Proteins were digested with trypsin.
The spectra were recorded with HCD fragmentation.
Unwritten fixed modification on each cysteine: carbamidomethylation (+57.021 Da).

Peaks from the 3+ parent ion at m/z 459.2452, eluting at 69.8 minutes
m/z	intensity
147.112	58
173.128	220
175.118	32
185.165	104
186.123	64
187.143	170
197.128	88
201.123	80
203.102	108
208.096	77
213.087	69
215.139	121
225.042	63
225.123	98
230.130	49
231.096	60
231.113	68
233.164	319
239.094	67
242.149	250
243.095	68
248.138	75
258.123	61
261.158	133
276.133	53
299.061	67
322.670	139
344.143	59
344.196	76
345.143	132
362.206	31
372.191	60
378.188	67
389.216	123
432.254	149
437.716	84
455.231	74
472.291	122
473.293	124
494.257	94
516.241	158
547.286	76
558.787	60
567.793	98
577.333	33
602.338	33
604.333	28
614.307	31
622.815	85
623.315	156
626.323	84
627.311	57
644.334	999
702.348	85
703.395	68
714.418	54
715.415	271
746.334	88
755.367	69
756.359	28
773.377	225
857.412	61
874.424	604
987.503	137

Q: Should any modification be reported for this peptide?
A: No, none.

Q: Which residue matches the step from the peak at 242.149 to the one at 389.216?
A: With a residue mass of 147.068, phenylalanine (F) matches the gap of 147.067.

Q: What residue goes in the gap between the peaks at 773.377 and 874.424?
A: For a gap of 101.047, the match is threonine (T), with residue mass 101.048.

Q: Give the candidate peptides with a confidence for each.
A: IQFLTEPDREK [0.99]

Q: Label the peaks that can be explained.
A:
- 147.112: y1
- 432.254: y3
- 547.286: y4
- 644.334: y5
- 322.670: y5^2
- 773.377: y6
- 874.424: y7
- 437.716: y7^2
- 987.503: y8
- 494.257: y8^2
- 567.793: y9^2
- 242.149: b2
- 389.216: b3
- 626.323: y5-18
- 627.311: y5-17
- 755.367: y6-18
- 756.359: y6-17
- 378.188: y6-18^2
- 558.787: y9-18^2
- 622.815: y10-18^2
- 225.123: b2-17
- 372.191: b3-17
- 187.143: int LT-28
- 197.128: int LT-18
- 203.102: int TE-28
- 213.087: int PD
- 215.139: int LT
- 231.096: int TE
- 233.164: int FL-28
- 248.138: int QF-28
- 261.158: int FL
- 276.133: int QF
- 344.196: int FLT-18
- 362.206: int FLT

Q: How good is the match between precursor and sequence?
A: Calculated m/z 459.2454 implies an error of -0.4 ppm.